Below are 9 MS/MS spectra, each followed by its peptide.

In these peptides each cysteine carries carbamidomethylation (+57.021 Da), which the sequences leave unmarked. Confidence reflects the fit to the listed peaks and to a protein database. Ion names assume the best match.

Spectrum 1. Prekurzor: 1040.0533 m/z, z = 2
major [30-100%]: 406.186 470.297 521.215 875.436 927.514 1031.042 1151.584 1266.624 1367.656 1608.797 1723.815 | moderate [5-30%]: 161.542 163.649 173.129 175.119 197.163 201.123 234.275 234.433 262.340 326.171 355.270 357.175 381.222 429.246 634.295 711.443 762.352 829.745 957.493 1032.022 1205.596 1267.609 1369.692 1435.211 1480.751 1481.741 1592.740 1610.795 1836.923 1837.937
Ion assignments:
175.119  y1
355.270  b3
357.175  internal LDQ
406.186  y3
470.297  b4
521.215  y4
634.295  y5
711.443  b6
762.352  y6
875.436  y7
927.514  b8
1031.042  parent-NH3 2+
1151.584  y9
1266.624  y10
1267.609  y10 13C
1367.656  y11
1480.751  y12
1481.741  y12 13C
1608.797  y13
1723.815  y14
1836.923  y15
1837.937  y15 13C
Proposed peptides:
#1 KLLDQLTDIYLQLDCAR isolated at M+1 (99%)

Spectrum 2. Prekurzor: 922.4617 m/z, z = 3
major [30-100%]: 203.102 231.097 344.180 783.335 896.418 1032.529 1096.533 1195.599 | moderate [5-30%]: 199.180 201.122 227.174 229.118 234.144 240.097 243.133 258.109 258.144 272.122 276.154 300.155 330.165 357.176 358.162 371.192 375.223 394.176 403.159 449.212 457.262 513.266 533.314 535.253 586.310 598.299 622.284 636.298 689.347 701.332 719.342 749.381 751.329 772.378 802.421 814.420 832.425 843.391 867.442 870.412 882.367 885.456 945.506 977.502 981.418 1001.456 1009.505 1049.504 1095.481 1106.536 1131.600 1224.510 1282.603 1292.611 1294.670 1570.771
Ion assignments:
199.180  internal II-CO
201.122  internal TV
203.102  a2
227.174  internal II
229.118  internal DL
231.097  b2
243.133  internal EI
258.144  y2-H2O
276.154  y2
300.155  internal DLA
344.180  b3
358.162  internal IED
375.223  y3
457.262  b4
535.253  y4
586.310  b5
598.299  y10 2+
636.298  y5
701.332  b6
719.342  y6-CH4SO
783.335  y6
814.420  b7
832.425  y7-CH4SO
867.442  b8-H2O
885.456  b8
896.418  y7
945.506  y8-CH4SO
1009.505  y8
1032.529  b9
1096.533  y9
1131.600  y10-CH4SO
1195.599  b10
1282.603  b11
1294.670  y11
Proposed peptides:
#1 TEIIEDLAFYSSTVVSLLM(ox)TCVEK isolated at M+1 (99%)

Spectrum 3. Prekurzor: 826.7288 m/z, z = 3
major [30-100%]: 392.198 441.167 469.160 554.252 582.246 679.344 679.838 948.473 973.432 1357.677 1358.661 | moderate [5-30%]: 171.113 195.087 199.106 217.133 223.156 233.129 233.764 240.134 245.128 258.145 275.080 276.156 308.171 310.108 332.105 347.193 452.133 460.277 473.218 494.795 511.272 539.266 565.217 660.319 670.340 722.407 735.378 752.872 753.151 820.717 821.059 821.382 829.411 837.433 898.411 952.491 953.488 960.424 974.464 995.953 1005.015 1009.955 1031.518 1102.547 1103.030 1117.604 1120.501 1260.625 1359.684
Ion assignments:
171.113  internal PT-CO
195.087  internal GH
199.106  internal PT
217.133  internal PF-CO
245.128  internal PF
258.145  y2-H2O
275.080  b2
276.156  y2
308.171  internal GHI
332.105  b3
347.193  y3
392.198  internal PFF
441.167  a4
452.133  b4-NH3
460.277  y4
469.160  b4
539.266  internal PFFF
554.252  a5
565.217  b5-NH3
582.246  b5
670.340  y12-H2O 2+
679.344  y12 2+
679.838  y12 2+ 13C
722.407  y6
752.872  y13 2+
820.717  parent-NH3 3+
821.059  parent-NH3 3+ 13C
821.382  parent-NH3 3+ 13C2
837.433  y7
948.473  y16 2+
973.432  b8
1005.015  y17 2+
1031.518  y9
1120.501  b9
1260.625  y11
1357.677  y12
1358.661  y12 13C
1359.684  y12 13C2
Proposed peptides:
#1 NCGHIPFFFPTQGHDYVLAEK isolated at M+1 (99%)

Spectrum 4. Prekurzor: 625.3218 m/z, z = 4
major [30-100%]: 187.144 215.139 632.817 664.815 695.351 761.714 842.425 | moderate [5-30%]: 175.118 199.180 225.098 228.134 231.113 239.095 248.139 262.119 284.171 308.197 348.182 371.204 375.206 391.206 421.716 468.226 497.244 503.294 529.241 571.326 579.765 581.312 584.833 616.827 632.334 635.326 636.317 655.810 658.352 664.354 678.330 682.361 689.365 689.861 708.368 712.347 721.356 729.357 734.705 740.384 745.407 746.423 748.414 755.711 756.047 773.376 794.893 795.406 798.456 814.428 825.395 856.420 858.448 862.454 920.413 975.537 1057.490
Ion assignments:
187.144  a2
215.139  b2
225.098  internal SH
228.134  internal LN
262.119  internal NF
284.171  y2
308.197  internal PPL
371.204  y3
375.206  internal LNF
468.226  internal PPLC
497.244  y9-CH4SO 2+
529.241  y9 2+
571.326  y5
579.765  y10 2+
581.312  internal PPLCL
632.817  y12-CH4SO 2+
636.317  y11 2+
655.810  y12-H2O 2+
658.352  y6
664.354  b6-H2O
664.815  y12 2+
682.361  b6
689.365  y13-CH4SO 2+
689.861  y13-CH4SO 2+ 13C
695.351  internal PPLCLN
712.347  y13-H2O 2+
721.356  y13 2+
729.357  y19 3+
761.714  y20 3+
773.376  y7
794.893  y14 2+
795.406  y21 3+
856.420  y8-CH4SO
920.413  y8
1057.490  y9
Proposed peptides:
#1 LTPPLCLNFLGLTHM(ox)DSSISHK isolated at M+1 (99%)

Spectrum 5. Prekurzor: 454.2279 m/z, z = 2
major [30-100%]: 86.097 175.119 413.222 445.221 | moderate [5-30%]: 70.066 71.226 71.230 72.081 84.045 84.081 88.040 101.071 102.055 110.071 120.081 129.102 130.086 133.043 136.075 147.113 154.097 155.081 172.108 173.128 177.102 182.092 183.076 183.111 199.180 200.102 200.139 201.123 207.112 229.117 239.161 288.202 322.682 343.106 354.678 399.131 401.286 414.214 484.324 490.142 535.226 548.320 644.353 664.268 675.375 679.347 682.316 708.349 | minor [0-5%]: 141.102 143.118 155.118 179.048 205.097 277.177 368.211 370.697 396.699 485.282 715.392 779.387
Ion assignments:
84.045  immonium Q-NH3
86.097  immonium L/I
101.071  a1
133.043  immonium C(cam)
172.108  a2
175.119  y1
182.092  b2-H2O
183.076  b2-NH3
200.102  b2
288.202  y2
322.682  y5-CH4SO 2+
343.106  b3-NH3
354.678  y5 2+
401.286  y3
445.221  parent-H2O 2+
484.324  y4-CH4SO
490.142  b4-NH3
548.320  y4
644.353  y5-CH4SO
708.349  y5
715.392  y6-CH4SO
779.387  y6
Proposed peptides:
#1 QACM(ox)LIR (99%)

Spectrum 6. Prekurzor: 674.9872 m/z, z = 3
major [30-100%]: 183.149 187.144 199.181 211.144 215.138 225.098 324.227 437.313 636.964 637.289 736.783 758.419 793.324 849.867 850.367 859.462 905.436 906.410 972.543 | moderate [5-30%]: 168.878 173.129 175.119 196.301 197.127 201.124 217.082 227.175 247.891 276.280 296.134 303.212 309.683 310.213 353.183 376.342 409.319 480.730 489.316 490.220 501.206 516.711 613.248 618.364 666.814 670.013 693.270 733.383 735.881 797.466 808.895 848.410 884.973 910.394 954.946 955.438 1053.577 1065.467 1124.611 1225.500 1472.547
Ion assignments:
173.129  internal LS-CO
183.149  a2
199.181  internal LL-CO
201.124  internal LS
211.144  b2
217.082  internal ES
227.175  internal LL
303.212  y2
309.683  y5 2+
324.227  b3
409.319  a4
437.313  b4
489.316  y4
613.248  y10 2+
618.364  y5
636.964  y16 3+
637.289  y16 3+ 13C
693.270  y11 2+
733.383  y6
736.783  y12 2+
793.324  y13 2+
797.466  b7
848.410  y7
849.867  y14 2+
850.367  y14 2+ 13C
905.436  y8
906.410  y15 2+
954.946  y16 2+
955.438  y16 2+ 13C
1065.467  y9
1225.500  y10
1472.547  y12
Proposed peptides:
#1 LPLLLSCCCGDDESVRK isolated at M+1 (99%)

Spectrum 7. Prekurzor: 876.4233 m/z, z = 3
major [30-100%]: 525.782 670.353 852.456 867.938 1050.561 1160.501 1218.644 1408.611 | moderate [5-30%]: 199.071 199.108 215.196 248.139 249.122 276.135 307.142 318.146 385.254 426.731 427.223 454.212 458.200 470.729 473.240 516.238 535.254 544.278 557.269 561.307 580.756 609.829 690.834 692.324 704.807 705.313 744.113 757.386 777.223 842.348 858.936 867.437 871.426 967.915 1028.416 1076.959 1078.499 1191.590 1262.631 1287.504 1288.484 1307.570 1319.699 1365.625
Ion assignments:
199.108  internal TP
249.122  internal FT
426.731  y7 2+
458.200  b4
516.238  b9 2+
525.782  y9 2+
557.269  b5
561.307  y10 2+
580.756  b10 2+
609.829  y11 2+
670.353  b6
704.807  b12 2+
705.313  b12 2+ 13C
757.386  b7
852.456  y7
871.426  b8
1050.561  y9
1160.501  b10
1218.644  y11
1307.570  b11
1319.699  y12
1408.611  b12
Proposed peptides:
#1 REGDVLSNCEFTPAPTPQEHLTK isolated at M+1 (99%)

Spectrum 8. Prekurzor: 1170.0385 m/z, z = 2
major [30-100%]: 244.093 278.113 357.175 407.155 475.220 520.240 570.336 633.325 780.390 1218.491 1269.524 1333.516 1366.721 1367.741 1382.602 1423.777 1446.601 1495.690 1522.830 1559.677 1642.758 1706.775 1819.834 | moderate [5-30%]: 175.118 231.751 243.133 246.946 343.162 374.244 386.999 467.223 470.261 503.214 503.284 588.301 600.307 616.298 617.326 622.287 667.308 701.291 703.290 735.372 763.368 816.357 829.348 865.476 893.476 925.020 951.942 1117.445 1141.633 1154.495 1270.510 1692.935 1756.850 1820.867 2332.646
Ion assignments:
175.118  y1
243.133  internal EL
244.093  internal NE
278.113  b2
357.175  internal NEL
374.244  internal LLF
407.155  b3
467.223  y3
470.261  internal NELL
503.214  b4-NH3
503.284  internal ELLF
520.240  b4
616.298  b5-NH3
633.325  b5
701.291  y5
763.368  b6-NH3
780.390  b6
829.348  y7
865.476  a7
893.476  b7
1117.445  y9
1154.495  y10-CH4SO
1218.491  y10
1269.524  y11-CH4SO
1270.510  y11-CH4SO 13C
1333.516  y11
1382.602  y12-CH4SO
1446.601  y12
1495.690  y13-CH4SO
1559.677  y13
1642.758  y14-CH4SO
1819.834  y15
1820.867  y15 13C
Proposed peptides:
#1 YNELLFIIDTCQGASM(ox)YER (99%)

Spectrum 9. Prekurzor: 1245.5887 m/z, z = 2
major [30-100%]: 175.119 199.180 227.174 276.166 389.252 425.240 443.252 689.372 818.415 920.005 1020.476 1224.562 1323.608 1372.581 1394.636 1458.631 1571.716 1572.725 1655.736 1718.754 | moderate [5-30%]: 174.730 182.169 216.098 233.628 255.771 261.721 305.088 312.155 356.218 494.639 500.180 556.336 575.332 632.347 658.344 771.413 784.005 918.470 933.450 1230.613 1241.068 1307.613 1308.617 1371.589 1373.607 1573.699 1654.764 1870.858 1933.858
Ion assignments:
175.119  y1
199.180  a2
216.098  internal SQ
227.174  b2
276.166  y2
356.218  b3
389.252  y3
425.240  b4-H2O
443.252  b4
556.336  b5
575.332  y4
632.347  y5
689.372  y6
771.413  b7
818.415  y7
918.470  b8
933.450  y8
1020.476  y9
1224.562  y11
1307.613  y12-CH4SO
1308.617  y12-CH4SO 13C
1371.589  y12
1372.581  y12 13C
1373.607  y12 13C2
1394.636  y13-CH4SO
1458.631  y13
1571.716  y14
1572.725  y14 13C
1654.764  b15-NH3
1718.754  y15
1933.858  y17
Proposed peptides:
#1 LIESLSQM(ox)LSM(ox)GFSDEGGWLTR isolated at M+1 (99%)

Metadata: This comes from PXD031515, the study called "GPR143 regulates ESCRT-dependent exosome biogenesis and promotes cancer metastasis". Taxonomy: Homo sapiens. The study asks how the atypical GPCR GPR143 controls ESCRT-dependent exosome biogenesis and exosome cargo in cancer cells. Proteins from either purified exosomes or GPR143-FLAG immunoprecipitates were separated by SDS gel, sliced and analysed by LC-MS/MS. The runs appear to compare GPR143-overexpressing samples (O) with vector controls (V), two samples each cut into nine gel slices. Exosome lysates or anti-FLAG immunoprecipitates separated by SDS-PAGE, Coomassie-stained, gel slices in-gel trypsin digested; nano C18 reverse-phase 120 min gradient on Q Exactive Plus, top-15 HCD data-dependent acquisition.